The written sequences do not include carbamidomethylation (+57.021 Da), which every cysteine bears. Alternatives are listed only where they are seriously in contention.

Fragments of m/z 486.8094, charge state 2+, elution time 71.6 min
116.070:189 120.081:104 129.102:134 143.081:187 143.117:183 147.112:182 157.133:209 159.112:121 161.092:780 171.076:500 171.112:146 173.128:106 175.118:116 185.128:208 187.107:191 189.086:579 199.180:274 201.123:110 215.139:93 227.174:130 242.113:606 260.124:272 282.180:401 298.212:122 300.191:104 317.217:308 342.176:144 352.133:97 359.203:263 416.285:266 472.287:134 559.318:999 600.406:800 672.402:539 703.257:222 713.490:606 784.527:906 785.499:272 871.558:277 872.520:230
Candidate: TSALLAVGLK
Conf.: almost certain
Other possibilities: nothing close
Molecular formula: C44H81N11O13
Theoretical neutral mass: 971.6015 Da
Share of listed intensity explained: 63%
Cleavages seen: 7 of 9
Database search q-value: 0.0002
From protein: Lipoxygenase (LOX3, E5RS00)
Position in protein: 368-377
Neutral mass: 971.604 Da
Stretches of unproven order: L5-A6, G8-L9
Peaks accounted for: 129.10 (y1-H2O); 143.12 (int. AV-CO); 147.11 (y1); 157.13 (int. AL-CO); 161.09 (a2); 171.08 (b2-H2O); 171.11 (int. AV); 185.13 (int. AL); 189.09 (b2); 199.18 (int. LL-CO); 227.17 (int. LL); 242.11 (b3-H2O); 260.12 (b3); 298.21 (int. ALL); 300.19 (y3-NH3); 317.22 (y3); 416.29 (y4); 600.41 (y6); 713.49 (y7); 784.53 (y8); 871.56 (y9)

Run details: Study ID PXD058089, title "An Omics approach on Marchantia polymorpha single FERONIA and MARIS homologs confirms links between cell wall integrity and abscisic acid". Taxonomy: Marchantia polymorpha. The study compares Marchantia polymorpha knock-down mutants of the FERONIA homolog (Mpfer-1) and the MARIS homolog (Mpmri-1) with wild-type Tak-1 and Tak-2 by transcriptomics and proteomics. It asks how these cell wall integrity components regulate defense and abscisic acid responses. Recorded for this sample: run type: fraction series; material: thallus with rhizoids; pooled conditions: Tak-1, Tak-2, Mpfer-1, Mpmri-1; extract: strong cation exchange fractionation; fraction: SCX fraction 6. Digestion of the proteins employed trypsin. The peptide ions were fragmented by HCD; the mass spectrometer was Q Exactive Plus.